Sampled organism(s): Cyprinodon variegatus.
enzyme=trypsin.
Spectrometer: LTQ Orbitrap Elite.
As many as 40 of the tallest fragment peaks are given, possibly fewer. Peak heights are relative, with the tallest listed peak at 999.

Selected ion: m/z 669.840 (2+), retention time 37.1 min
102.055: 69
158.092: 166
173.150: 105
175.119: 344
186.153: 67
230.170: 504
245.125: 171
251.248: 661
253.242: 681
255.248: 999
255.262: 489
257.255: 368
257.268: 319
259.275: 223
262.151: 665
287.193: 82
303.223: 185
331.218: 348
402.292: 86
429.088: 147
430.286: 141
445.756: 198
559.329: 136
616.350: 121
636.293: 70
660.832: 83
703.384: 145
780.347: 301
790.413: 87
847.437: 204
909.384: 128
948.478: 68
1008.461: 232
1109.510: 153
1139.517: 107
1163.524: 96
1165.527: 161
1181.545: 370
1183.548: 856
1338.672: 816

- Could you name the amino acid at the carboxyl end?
  That is arginine (R).

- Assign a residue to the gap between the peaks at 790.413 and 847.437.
  They sit 57.024 apart, and that matches glycine (G) (residue mass 57.021).

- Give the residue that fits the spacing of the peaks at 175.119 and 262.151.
  Difference 87.032, in line with serine (S) (residue mass 87.032).

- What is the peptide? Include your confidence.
  1) [TMT6plex]-TVEGSSGTESR, probability 0.99

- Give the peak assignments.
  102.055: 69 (imm E)
158.092: 166 (y1-NH3+)
173.150: 105 (n/a)
175.119: 344 (y1+)
186.153: 67 (n/a)
230.170: 504 (intact tag)
245.125: 171 (y2-NH3+)
251.248: 661 (n/a)
253.242: 681 (n/a)
255.248: 999 (n/a)
255.262: 489 (n/a)
257.255: 368 (n/a)
257.268: 319 (n/a)
259.275: 223 (n/a)
262.151: 665 (y2+)
287.193: 82 (n/a)
303.223: 185 (a1+)
331.218: 348 (b1+)
402.292: 86 (a2+)
429.088: 147 (n/a)
430.286: 141 (b2+)
445.756: 198 (n/a)
559.329: 136 (b3+)
616.350: 121 (b4+)
636.293: 70 (y6+)
660.832: 83 (precursor-H2O++)
703.384: 145 (b5+)
780.347: 301 (y8+)
790.413: 87 (b6+)
847.437: 204 (b7+)
909.384: 128 (y9+)
948.478: 68 (b8+)
1008.461: 232 (y10+)
1109.510: 153 (n/a)
1139.517: 107 (n/a)
1163.524: 96 (n/a)
1165.527: 161 (n/a)
1181.545: 370 (n/a)
1183.548: 856 (n/a)
1338.672: 816 (precursor+)

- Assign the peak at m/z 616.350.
  The peak at m/z 616.350 comes from b4+, that is, the first 4 residues (TVEG), charge 1+.

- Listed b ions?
  b1, b2, b3, b4, b5, b6, b7 and b8.

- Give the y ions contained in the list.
  y1, y2, y6, y8, y9 and y10.